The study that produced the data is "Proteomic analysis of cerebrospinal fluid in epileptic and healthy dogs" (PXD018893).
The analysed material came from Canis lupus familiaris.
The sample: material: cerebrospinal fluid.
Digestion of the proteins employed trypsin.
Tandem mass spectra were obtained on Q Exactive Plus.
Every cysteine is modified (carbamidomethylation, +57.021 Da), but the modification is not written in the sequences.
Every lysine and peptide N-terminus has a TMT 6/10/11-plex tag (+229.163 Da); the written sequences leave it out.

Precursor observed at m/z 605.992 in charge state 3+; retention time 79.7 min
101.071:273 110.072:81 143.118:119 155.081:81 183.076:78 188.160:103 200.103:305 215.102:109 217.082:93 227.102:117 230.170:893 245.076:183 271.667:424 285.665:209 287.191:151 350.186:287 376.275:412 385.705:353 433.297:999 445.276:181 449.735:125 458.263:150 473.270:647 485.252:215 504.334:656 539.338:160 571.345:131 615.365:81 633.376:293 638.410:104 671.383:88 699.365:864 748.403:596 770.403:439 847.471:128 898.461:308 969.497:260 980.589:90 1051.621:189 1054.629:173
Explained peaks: {"Q immonium": 101.071, "int(AQ)": 200.103, "int(VD)": 215.102, "int(DE-CO)": 217.082, "int(PE)": 227.102, "whole tag": 230.170, "int(DE)": 245.076, "b1": 287.191, "y1": 376.275, "y2": 433.297, "a2": 445.276, "b2": 473.270, "y3": 504.334, "y4-H2O": 615.365, "y4": 633.376, "b4": 699.365, "y5": 748.403, "b5": 770.403, "y6": 847.471, "b6": 898.461, "b7": 969.497}
Possible identities: {"GWPEAQAVDEAGK": "99%"}
PTMs: only the fixed ones
Molecular formula: C75[13C]8H128N18[15N]2O25
Calculated monoisotopic mass: 1814.9569 Da
Residues whose order the peaks leave open: P3-E4